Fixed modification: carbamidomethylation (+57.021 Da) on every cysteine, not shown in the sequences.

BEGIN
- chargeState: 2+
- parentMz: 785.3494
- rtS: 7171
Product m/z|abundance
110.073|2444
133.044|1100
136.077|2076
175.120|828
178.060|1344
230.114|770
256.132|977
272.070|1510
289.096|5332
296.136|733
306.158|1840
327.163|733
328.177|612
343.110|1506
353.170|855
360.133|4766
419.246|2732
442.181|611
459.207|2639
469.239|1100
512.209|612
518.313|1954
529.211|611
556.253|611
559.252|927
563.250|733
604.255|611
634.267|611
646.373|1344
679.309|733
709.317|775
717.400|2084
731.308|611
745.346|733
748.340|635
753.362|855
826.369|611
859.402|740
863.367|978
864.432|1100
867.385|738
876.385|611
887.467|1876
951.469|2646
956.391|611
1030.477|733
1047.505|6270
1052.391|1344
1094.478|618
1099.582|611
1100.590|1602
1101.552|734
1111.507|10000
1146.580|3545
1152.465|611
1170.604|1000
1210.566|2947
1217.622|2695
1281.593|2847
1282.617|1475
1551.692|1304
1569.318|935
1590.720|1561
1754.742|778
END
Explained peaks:
  175.120 y1 +R
  306.158 y2 +M
  419.246 y3 +I
  518.313 y4 +V
  646.373 y5 +Q
  717.400 y6 +A
  864.432 y7 +M(+15.99)
  951.469 y8 +S
  1111.507 y9 +C
  556.253 y9^2+
  1210.566 y10 +V
  1281.593 y11 +A
  289.096 b2 +CQ
  360.133 b3 +A
  459.207 b4 +V
  1052.391 b9
  1047.505 y9-CH4SO
  1094.478 y9-NH3
  1146.580 y10-CH4SO
  272.070 b2-NH3
  343.110 b3-NH3
  442.181 b4-NH3
  133.044 a1
Matches:
1. CQAVCSM(+15.99)AQVIMR, 90%
Formula: C61H108N20O20S4; Calculated monoisotopic mass: 1568.6932 Da; Mass error: -5.7 ppm; Matched intensity: 60%; Order not shown by the fragments: C1-Q2

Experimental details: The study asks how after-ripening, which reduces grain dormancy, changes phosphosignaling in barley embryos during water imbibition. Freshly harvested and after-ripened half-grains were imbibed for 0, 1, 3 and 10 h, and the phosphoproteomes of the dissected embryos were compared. Experimental condition: organism: Hordeum vulgare; strain: Golden Promise; material: embryo; extract: phosphopeptide enrichment (HAMMOC, titania). Enzymatic digestion was performed using trypsin. Instrument: TripleTOF 5600.